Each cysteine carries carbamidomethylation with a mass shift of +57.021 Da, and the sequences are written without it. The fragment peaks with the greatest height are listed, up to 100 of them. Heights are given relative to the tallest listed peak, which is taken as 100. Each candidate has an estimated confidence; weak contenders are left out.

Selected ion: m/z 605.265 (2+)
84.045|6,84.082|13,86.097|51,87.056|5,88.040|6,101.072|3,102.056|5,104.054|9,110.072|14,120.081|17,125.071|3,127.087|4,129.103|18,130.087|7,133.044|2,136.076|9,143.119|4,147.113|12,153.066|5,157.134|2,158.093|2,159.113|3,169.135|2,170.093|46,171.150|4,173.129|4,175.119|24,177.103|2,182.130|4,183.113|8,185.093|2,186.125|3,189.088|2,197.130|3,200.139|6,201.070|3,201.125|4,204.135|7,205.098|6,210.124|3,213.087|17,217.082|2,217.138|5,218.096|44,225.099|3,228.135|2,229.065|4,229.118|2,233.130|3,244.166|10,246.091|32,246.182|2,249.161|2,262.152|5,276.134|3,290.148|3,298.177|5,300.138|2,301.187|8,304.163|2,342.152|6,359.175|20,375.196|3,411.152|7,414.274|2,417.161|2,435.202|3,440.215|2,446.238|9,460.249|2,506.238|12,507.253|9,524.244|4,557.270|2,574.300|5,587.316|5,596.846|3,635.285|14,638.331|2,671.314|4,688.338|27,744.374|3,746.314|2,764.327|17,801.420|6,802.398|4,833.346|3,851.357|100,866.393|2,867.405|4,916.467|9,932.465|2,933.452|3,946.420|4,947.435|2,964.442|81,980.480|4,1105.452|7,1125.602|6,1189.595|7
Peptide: NMLSEEAMER (0.99)
Modifications: none
Explained intensity: 52%
Backbone bonds with an ion: 8 of 9
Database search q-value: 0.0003
Precursor neutral mass: 1208.515 Da
Peak labels: imm E-H2O (84.045), imm L/I (86.097), a1 (87.056), imm E (102.056), imm M (104.054), y1-NH3 (158.093), LS-CO internal (173.129), y1 (175.119), LS-H2O internal (183.113), SE-CO internal (189.088), LS internal (201.125), SE internal (217.082), a2 (218.096), b2-NH3 (229.065), b2 (246.091), y2 (304.163), b3-NH3 (342.152), b3 (359.175), SEEA internal (417.161), y3 (435.202), y4 (506.238), y5 (635.285), y6-H2O (746.314), y6 (764.327), y7-H2O (833.346), y7 (851.357), y8 (964.442)

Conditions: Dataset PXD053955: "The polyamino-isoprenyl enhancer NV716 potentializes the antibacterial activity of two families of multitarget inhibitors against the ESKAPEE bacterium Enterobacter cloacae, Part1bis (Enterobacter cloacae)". The sample was taken from Enterobacter cloacae. Conditions of this sample: strain: ATCC 23355; material: cell lysate; extract: streptavidin enrichment of click-labelled proteins. The protein sample was treated with trypsin for digestion. The instrument used was Q Exactive Plus. Fragment m/z values are singly charged equivalents where a charge could be assigned, and as recorded otherwise.